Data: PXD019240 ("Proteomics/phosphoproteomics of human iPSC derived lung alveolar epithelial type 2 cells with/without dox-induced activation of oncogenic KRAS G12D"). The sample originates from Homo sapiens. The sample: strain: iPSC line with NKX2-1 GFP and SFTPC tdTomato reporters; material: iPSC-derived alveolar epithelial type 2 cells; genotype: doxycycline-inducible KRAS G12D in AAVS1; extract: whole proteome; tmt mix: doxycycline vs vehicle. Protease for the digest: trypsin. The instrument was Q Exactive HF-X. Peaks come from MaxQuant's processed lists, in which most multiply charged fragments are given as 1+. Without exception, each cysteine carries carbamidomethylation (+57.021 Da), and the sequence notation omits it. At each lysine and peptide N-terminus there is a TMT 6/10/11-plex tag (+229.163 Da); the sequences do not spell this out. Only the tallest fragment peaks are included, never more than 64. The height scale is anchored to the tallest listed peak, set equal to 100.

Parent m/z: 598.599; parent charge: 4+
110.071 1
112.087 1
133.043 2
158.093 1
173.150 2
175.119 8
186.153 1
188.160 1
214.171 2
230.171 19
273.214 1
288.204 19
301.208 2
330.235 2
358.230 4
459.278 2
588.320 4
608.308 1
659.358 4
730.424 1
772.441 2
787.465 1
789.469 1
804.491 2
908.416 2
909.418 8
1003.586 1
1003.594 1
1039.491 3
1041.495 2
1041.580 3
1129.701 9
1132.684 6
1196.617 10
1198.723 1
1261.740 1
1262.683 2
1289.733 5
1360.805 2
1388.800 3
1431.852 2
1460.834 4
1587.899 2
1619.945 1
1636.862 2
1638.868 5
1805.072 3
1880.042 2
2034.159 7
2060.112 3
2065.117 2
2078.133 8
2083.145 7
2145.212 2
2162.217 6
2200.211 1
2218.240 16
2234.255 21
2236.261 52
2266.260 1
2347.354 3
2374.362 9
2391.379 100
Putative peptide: QTEALKCVAQASKNR
Reliability: confident
Not ruled out: none found
Mods: only the fixed ones | Intensity explained: 46% | Protein's organism: Homo sapiens | Measured neutral mass: 2390.367 Da | Residues whose order the peaks leave open: A11-N14
What each peak is:
- imm. R-NH3, 112.087
- imm. C(cam), 133.043
- y1-NH3, 158.093
- y1, 175.119
- tag ion, 230.171
- a1, 330.235
- b1, 358.230
- b2, 459.278
- b3, 588.320
- b4, 659.358
- b9²⁺, 730.424
- b5, 772.441
- y5-NH3, 787.465
- y5, 804.491
- y7, 1003.586
- b6, 1129.701
- a7, 1261.740
- y9, 1262.683
- b7, 1289.733
- a8, 1360.805
- b8, 1388.800
- b10, 1587.899
- y10, 1619.945
- y14, 2034.159
- parent, 2391.379